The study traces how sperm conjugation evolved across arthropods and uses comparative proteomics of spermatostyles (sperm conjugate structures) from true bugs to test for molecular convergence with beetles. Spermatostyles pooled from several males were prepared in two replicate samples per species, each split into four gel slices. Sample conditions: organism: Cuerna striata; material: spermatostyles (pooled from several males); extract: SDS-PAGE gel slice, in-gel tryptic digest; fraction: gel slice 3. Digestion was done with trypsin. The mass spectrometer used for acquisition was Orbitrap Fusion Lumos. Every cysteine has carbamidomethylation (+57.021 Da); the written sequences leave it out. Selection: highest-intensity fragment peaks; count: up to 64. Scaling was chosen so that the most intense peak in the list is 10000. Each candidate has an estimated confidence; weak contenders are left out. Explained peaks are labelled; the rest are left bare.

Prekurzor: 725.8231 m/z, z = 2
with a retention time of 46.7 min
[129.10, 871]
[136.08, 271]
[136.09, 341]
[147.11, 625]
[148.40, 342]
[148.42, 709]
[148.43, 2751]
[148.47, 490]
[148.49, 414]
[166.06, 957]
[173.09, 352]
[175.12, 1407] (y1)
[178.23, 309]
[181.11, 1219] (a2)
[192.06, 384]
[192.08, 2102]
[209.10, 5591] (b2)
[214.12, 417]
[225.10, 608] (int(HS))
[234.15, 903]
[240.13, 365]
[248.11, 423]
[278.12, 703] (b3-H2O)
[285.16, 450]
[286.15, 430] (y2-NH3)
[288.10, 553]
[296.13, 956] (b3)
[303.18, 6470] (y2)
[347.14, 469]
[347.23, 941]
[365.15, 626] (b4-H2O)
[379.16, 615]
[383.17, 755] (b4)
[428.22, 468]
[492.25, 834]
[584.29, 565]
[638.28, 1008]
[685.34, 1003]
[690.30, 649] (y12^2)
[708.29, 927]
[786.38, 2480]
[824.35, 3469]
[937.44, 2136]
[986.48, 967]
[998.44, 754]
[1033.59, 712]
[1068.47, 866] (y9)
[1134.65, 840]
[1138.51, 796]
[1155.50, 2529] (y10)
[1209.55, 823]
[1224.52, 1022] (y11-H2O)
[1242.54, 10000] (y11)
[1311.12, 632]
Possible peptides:
#1 AHSSM[Oxidation]LGEGFDQR (0.99)
PTMs: oxidation on M5
Formula: C59H91N19O22S
Error: +0.7 ppm
Explained intensity: 50%
Cleavages seen: 6 of 12
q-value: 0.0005
Measured neutral mass: 1449.632 Da